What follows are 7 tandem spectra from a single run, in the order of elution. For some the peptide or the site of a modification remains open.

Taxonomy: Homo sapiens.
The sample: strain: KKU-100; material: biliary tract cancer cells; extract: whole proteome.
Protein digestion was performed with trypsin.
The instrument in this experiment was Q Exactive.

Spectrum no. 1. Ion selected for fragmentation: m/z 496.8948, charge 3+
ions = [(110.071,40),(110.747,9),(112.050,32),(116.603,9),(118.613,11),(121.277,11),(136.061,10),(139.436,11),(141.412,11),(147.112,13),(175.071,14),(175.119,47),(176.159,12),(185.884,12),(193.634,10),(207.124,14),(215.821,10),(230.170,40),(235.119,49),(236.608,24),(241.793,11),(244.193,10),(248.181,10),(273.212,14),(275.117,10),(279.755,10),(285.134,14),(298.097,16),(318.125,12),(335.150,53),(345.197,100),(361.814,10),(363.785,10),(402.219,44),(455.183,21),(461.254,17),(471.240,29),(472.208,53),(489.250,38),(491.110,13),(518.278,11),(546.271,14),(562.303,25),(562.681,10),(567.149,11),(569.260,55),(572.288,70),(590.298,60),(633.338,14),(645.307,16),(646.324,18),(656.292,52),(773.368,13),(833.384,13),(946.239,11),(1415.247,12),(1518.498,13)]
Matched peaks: [(110.071, "imm H"), (175.119, "y1"), (207.124, "int PH-CO"), (230.170, "intact tag"), (235.119, "int PH"), (236.608, "y3++"), (285.134, "y4++"), (298.097, "int HC(cam)"), (318.125, "y2-NH3"), (335.150, "y2"), (345.197, "b1"), (402.219, "b2"), (455.183, "y3-NH3"), (461.254, "a3"), (471.240, "b3-H2O"), (472.208, "y3"), (489.250, "b3"), (562.303, "a4"), (569.260, "y4"), (572.288, "b4-H2O"), (590.298, "b4"), (656.292, "y5"), (833.384, "b7")]
Possible sequences:
  (tmt)-N(deam)GSTAGN(deam)SPHC(cam)R 99%
PTMs: a TMT 6/10/11-plex tag on the N-terminus, deamidation on N1, deamidation on N7 and carbamidomethylation on C11; Elemental formula: C55[13C]4H94N19[15N]O23S; Monoisotopic mass: 1487.6626 Da; Neutral mass: 1487.663 Da; Residues whose order the peaks leave open: A5-N7

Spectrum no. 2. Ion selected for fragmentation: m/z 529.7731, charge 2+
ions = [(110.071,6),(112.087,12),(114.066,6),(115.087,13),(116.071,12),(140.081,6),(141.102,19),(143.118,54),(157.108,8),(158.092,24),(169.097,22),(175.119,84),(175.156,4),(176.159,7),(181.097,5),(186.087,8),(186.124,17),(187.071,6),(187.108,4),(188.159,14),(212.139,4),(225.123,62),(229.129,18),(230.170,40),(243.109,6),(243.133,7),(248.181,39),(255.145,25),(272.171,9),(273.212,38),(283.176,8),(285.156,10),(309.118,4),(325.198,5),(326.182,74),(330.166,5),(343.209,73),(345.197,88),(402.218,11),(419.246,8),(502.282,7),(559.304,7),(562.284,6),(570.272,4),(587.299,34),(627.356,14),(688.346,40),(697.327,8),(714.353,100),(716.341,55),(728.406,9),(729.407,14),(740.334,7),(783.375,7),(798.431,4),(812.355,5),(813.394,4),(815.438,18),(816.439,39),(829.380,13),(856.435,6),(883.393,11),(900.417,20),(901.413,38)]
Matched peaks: [(112.087, "imm R-NH3"), (141.102, "int PA-CO"), (157.108, "y1-H2O"), (158.092, "y1-NH3"), (169.097, "int PA"), (175.119, "y1"), (186.087, "int GQ"), (187.071, "int GE"), (229.129, "y2-NH3"), (230.170, "intact tag"), (243.109, "int GQG"), (325.198, "y3-H2O"), (326.182, "y3-NH3"), (343.209, "y3"), (345.197, "b1"), (402.218, "b2"), (502.282, "a3"), (559.304, "a4"), (570.272, "b4-NH3"), (587.299, "b4"), (688.346, "a5"), (697.327, "y7-NH3"), (714.353, "y7"), (716.341, "b5"), (813.394, "b6")]
Possible sequences:
  (tmt)-N(deam)GQGEPAR 99%
PTMs: a TMT 6/10/11-plex tag on the N-terminus and deamidation on N1; Elemental formula: C40[13C]4H72N13[15N]O16; Monoisotopic mass: 1057.5355 Da; Neutral mass: 1057.532 Da; Residues whose order the peaks leave open: Q3-G4

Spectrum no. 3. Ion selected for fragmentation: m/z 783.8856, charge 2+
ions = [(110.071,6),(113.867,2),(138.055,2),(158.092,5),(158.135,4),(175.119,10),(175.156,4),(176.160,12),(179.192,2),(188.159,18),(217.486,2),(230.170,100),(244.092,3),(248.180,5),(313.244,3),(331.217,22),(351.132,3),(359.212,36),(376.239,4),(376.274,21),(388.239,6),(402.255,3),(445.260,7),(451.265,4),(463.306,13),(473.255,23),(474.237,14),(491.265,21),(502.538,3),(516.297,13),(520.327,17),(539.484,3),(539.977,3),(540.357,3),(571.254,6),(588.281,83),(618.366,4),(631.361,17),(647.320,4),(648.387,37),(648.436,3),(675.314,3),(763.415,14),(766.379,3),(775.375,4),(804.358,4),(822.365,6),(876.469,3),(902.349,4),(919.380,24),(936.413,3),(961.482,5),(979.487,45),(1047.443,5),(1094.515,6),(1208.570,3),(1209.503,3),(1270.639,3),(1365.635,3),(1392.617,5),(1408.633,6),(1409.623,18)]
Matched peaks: [(230.170, "intact tag"), (244.092, "int DQ"), (331.217, "a1"), (359.212, "b1"), (376.274, "y1"), (445.260, "a2"), (463.306, "y2"), (473.255, "b2"), (520.327, "y3"), (571.254, "b3-NH3"), (588.281, "b3"), (631.361, "y4-NH3"), (647.320, "a4"), (648.387, "y4"), (675.314, "b4"), (763.415, "y5"), (775.375, "precursor-NH3++"), (804.358, "b5"), (902.349, "b6-NH3"), (919.380, "b6"), (961.482, "y7-H2O"), (979.487, "y7"), (1047.443, "b7"), (1094.515, "y8")]
Possible sequences:
  (tmt)-ENN(deam)SEDQGSK(tmt) 99%
PTMs: a TMT 6/10/11-plex tag on the N-terminus, deamidation on N3 and a TMT 6/10/11-plex tag on K10; Elemental formula: C57[13C]8H105N15[15N]2O27; Monoisotopic mass: 1565.7575 Da; Neutral mass: 1565.757 Da; Residues whose order the peaks leave open: none

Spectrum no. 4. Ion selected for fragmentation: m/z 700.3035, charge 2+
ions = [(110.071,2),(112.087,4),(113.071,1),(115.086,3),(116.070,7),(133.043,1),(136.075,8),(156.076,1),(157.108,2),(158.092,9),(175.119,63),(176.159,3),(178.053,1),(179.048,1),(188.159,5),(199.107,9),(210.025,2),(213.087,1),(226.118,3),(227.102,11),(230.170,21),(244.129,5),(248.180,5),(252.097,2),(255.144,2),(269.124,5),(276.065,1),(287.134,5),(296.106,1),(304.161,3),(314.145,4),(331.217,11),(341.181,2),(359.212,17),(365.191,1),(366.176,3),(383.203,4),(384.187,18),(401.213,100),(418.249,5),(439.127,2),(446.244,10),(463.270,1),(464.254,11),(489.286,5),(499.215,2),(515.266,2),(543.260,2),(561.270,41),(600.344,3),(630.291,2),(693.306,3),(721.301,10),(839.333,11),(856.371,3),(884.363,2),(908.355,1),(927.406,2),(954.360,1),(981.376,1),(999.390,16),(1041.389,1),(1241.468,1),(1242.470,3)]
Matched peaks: [(112.087, "imm R-NH3"), (133.043, "imm C(cam)"), (136.075, "imm Y"), (157.108, "y1-H2O"), (158.092, "y1-NH3"), (175.119, "y1"), (199.107, "int PE-CO"), (213.087, "int DP"), (227.102, "int PE"), (230.170, "intact tag"), (276.065, "int N(deam)C(cam)"), (287.134, "y2-NH3"), (304.161, "y2"), (331.217, "a1"), (359.212, "b1"), (383.203, "y3-H2O"), (384.187, "y3-NH3"), (401.213, "y3"), (418.249, "a2"), (439.127, "int N(deam)C(cam)Y"), (446.244, "b2"), (499.215, "y4-NH3"), (543.260, "b3-H2O"), (561.270, "b3"), (693.306, "a4"), (721.301, "b4"), (839.333, "y6"), (856.371, "a5"), (884.363, "b5"), (954.360, "y7"), (981.376, "b6-H2O"), (999.390, "b6"), (1041.389, "y8")]
Possible sequences:
  (tmt)-ESN(deam)C(cam)YDPER 99%
PTMs: a TMT 6/10/11-plex tag on the N-terminus, deamidation on N3 and carbamidomethylation on C4; Elemental formula: C54[13C]4H87N14[15N]O23S; Monoisotopic mass: 1398.5924 Da; Neutral mass: 1398.592 Da; Residues whose order the peaks leave open: none

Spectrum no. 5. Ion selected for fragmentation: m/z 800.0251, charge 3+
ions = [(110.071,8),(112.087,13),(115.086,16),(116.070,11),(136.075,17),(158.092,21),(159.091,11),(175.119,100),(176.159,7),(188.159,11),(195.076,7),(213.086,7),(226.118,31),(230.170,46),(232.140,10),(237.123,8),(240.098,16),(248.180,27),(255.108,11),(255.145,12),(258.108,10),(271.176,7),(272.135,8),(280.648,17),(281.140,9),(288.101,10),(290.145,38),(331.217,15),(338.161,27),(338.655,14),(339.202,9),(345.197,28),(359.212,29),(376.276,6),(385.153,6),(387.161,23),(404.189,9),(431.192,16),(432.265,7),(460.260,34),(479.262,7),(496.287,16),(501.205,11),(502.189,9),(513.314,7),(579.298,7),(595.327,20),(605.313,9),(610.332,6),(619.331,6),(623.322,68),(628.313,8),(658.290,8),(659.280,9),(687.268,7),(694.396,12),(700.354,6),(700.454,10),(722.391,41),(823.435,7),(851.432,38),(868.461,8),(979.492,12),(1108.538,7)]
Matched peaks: [(112.087, "imm R-NH3"), (136.075, "imm Y"), (158.092, "y1-NH3"), (175.119, "y1"), (230.170, "intact tag"), (240.098, "int EQ-H2O"), (258.108, "int EQ"), (272.135, "y2-H2O"), (280.648, "y4++"), (290.145, "y2"), (331.217, "a1"), (338.161, "y5++"), (359.212, "b1"), (387.161, "y3-NH3"), (404.189, "y3"), (431.192, "y7++"), (432.265, "a2"), (460.260, "b2"), (501.205, "int N(deam)DRN"), (595.327, "a3"), (605.313, "b3-H2O"), (623.322, "b3"), (658.290, "y5-NH3"), (694.396, "a4"), (722.391, "b4"), (823.435, "a5"), (851.432, "b5"), (979.492, "b6"), (1108.538, "b7")]
Possible sequences:
  (tmt)-ETYVEQEQGEN(deam)AN(deam)DRNDR 70%
  (tmt)-ETYVEQEQGEN(deam)ANDRN(deam)DR 15%
  (tmt)-ETYVEQEQGENAN(deam)DRN(deam)DR 10%
Neutral mass: 2397.053 Da

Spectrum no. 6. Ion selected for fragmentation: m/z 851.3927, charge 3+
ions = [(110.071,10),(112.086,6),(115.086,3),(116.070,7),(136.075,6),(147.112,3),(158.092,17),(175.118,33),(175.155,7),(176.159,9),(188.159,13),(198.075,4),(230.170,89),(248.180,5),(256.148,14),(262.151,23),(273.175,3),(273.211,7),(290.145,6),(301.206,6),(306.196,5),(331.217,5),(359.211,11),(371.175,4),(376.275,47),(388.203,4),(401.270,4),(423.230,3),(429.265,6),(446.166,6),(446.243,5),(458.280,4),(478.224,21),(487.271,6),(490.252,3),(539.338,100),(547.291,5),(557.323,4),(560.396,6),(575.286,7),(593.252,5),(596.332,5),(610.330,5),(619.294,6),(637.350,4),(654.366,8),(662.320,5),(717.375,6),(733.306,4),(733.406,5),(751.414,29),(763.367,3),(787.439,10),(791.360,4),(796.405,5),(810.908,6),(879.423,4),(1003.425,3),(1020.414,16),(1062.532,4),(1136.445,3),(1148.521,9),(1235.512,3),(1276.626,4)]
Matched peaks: [(112.086, "imm R-NH3"), (158.092, "y1-NH3"), (175.118, "y1"), (230.170, "intact tag"), (262.151, "y2"), (331.217, "a1"), (359.211, "b1"), (446.243, "b2"), (478.224, "y4"), (547.291, "a3"), (575.286, "b3"), (593.252, "y5"), (610.330, "b7++"), (662.320, "b4"), (717.375, "b9++"), (733.306, "y7-H3PO4"), (763.367, "a5"), (791.360, "b5"), (1020.414, "y10-H3PO4")]
Possible sequences:
  (tmt)-ESESEAK(tmt)VDGETAS(ph)DSESR isolated at M+1 65%
  (tmt)-ESESEAK(tmt)VDGET(ph)ASDSESR isolated at M+1 20%
Neutral mass: 2551.156 Da (M+1 peak)

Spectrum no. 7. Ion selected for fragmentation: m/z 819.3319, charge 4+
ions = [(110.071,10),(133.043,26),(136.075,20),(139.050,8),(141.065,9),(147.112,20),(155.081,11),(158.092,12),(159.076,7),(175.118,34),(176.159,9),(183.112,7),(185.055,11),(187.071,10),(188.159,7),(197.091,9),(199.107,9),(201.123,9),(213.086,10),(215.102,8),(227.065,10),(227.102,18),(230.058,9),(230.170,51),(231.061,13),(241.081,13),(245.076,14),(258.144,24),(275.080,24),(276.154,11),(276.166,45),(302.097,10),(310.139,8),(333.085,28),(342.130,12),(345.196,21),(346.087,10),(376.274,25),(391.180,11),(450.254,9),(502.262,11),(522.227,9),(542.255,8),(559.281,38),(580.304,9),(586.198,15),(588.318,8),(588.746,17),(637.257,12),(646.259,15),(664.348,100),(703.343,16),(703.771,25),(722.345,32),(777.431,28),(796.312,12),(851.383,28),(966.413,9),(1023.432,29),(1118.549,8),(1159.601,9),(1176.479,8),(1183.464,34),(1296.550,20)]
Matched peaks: [(133.043, "imm C(cam)"), (136.075, "imm Y"), (158.092, "y1-NH3"), (175.118, "y1"), (230.170, "intact tag"), (276.166, "y2"), (302.097, "int GED"), (333.085, "int C(cam)GD"), (346.087, "int DDD"), (502.262, "y4"), (522.227, "b8-H2O++"), (542.255, "y5-NH3"), (559.281, "y5"), (588.318, "b3"), (588.746, "b9++"), (637.257, "b10-H2O++"), (646.259, "b10++"), (703.343, "b4"), (703.771, "b11++"), (722.345, "y6"), (796.312, "b13++"), (851.383, "y7"), (966.413, "y8"), (1023.432, "y9"), (1176.479, "b9"), (1183.464, "y10"), (1296.550, "y11")]
Possible sequences:
  DK(tmt)DDDGGEDDDANC(cam)NLIC(cam)GDEYGPETR 90%
PTMs: a TMT 6/10/11-plex tag on K2, carbamidomethylation on C14 and carbamidomethylation on C18; Elemental formula: C126[13C]4H197N36[15N]O58S2; Monoisotopic mass: 3273.3149 Da; Neutral mass: 3273.298 Da; Residues whose order the peaks leave open: D1-D3, D5-D9, A12-N13, C14-L16, P24-E25